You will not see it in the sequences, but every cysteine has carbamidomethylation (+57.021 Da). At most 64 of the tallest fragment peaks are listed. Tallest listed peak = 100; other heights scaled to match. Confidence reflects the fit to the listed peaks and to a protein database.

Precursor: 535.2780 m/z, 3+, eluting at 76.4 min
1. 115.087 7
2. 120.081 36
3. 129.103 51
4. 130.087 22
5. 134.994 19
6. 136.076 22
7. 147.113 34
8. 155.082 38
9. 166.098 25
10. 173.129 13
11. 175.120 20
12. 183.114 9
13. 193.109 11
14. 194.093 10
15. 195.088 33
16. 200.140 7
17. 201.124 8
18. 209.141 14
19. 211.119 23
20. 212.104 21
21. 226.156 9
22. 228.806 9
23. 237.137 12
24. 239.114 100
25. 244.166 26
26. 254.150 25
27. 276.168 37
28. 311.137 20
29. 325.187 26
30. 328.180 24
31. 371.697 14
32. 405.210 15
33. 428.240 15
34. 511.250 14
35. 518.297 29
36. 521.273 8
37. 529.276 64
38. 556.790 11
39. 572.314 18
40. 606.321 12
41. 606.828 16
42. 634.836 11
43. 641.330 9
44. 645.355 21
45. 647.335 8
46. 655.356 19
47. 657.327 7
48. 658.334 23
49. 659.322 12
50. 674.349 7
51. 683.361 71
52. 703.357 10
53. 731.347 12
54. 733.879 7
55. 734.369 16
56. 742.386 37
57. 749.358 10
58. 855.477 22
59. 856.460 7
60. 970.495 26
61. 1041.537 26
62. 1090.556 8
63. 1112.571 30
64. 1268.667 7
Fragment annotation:
m/z 239.11: b2
m/z 683.36: y13²⁺
m/z 529.28: precursor-H2O³⁺
m/z 155.08: internal-PG
m/z 742.39: y6
m/z 276.17: y2
m/z 1112.57: y10
m/z 518.30: y4
m/z 970.50: y8
m/z 325.19: internal-PGVA
m/z 1041.54: y9
m/z 254.15: internal-PGV
m/z 328.18: y5²⁺
m/z 211.12: a2
m/z 855.48: y7
m/z 175.12: y1
m/z 655.36: y5
m/z 428.24: y7²⁺
m/z 405.21: y3
m/z 511.25: internal-PGVAAD
m/z 371.70: y6²⁺
m/z 173.13: internal-LS-CO
m/z 606.32: y11²⁺
m/z 731.35: b8-H2O
m/z 556.79: y10²⁺
m/z 634.84: y12²⁺
m/z 749.36: b8
m/z 183.11: internal-LS-H2O
m/z 521.27: y9²⁺
m/z 201.12: internal-LS
m/z 733.88: y14²⁺
m/z 1268.67: y12
Putative peptide: HTPGVAADLSHIETR - very strong, 99%
Modifications: none; Molecular formula: C68H110N22O23; Calculated monoisotopic mass: 1602.8114 Da; Precursor error: +0.5 ppm; Intensity explained: 59%; Neutral mass: 1602.812 Da; Order not shown by the fragments: none

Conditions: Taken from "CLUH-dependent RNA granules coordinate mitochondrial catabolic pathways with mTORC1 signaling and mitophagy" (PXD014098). Species of origin: Mus musculus. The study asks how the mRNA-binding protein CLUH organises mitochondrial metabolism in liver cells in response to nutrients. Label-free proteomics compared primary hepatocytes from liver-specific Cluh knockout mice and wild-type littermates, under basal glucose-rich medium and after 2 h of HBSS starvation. The sample: material: primary hepatocytes; genotype: liver-specific Cluh knockout. The proteins were cleaved with trypsin. Note that the data were acquired on Q Exactive with HCD fragmentation.